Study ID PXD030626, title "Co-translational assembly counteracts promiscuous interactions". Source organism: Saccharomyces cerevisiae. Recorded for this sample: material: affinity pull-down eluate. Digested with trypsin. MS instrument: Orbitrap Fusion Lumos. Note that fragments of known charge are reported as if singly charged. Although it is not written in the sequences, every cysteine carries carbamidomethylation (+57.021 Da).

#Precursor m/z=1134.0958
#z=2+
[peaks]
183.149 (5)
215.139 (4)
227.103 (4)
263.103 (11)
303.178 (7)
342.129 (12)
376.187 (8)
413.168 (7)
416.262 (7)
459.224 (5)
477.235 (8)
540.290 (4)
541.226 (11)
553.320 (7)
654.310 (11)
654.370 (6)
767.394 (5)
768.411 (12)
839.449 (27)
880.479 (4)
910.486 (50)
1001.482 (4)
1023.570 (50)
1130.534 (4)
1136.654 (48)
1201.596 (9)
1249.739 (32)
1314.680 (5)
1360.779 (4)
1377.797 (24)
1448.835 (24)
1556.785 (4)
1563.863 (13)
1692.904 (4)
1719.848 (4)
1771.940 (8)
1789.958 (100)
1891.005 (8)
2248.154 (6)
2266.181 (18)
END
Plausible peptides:
1) (pyro)-QLIPIYNQISIQFADLHDR (probable)
PTMs: cyclisation to pyroglutamate on the N-terminus | Molecular formula: C104H159N27O30 | Theoretical neutral mass: 2266.1746 Da | Error: +1.1 ppm | Share of listed intensity explained: 5% | Bond coverage: 6 of 18 | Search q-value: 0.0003 | Source protein: Acetyl-CoA carboxylase, mitochondrial (HFA1, P32874) | Order taken from the database: Q1-I5, N7-Q8, S10-I11, Q12-D15, L16-R19
Ions assigned: y4 at 540.290, y8 at 1001.482, y10 at 1201.596, y11 at 1314.680, y13 at 1556.785, y14 at 1719.848